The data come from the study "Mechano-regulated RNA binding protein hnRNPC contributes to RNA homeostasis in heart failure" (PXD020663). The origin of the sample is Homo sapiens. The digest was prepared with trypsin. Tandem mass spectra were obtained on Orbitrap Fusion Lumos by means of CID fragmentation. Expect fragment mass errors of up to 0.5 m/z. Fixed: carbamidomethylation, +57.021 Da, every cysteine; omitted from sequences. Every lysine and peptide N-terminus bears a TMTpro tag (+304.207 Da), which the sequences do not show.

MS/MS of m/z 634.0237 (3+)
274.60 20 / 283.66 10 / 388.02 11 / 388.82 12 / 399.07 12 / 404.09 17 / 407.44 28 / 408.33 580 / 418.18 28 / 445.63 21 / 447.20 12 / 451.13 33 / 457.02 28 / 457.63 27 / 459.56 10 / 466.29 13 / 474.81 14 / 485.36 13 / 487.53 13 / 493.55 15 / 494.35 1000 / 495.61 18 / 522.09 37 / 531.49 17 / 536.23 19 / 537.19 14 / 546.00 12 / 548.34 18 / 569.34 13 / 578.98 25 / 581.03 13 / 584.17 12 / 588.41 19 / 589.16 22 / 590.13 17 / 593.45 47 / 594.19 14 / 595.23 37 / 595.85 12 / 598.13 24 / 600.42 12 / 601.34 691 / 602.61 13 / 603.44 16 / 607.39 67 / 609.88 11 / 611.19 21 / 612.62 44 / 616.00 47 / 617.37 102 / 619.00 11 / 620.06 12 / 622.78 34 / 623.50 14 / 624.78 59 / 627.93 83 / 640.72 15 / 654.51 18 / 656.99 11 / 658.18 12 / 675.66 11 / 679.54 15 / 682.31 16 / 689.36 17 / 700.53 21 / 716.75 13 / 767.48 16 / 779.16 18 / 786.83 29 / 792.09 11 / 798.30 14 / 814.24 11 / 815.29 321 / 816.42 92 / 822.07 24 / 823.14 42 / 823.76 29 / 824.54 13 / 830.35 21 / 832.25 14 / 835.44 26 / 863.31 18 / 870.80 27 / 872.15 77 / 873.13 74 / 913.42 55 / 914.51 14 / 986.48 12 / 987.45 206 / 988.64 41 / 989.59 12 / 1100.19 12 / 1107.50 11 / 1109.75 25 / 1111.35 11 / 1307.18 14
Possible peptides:
* SRS[Phospho]PTPPSIAAK, 60%
* SRSPT[Phospho]PPSIAAK, 35%
The fragments leave the site open.
Observed mass: 1899.049 Da
Marked peaks for the first candidate: 274.60 -> b2++; 408.33 -> b5-H3PO4++; 445.63 -> y6++; 451.13 -> y1+; 494.35 -> y7++; 522.09 -> y2+; 601.34 -> precursor-H3PO4+++; 617.37 -> b3-H3PO4+; 815.29 -> b5-H3PO4+; 816.42 -> b5-H3PO4+ isotope; 913.42 -> b5+; 914.51 -> b5+ isotope; 987.45 -> y7+; 988.64 -> y7+ isotope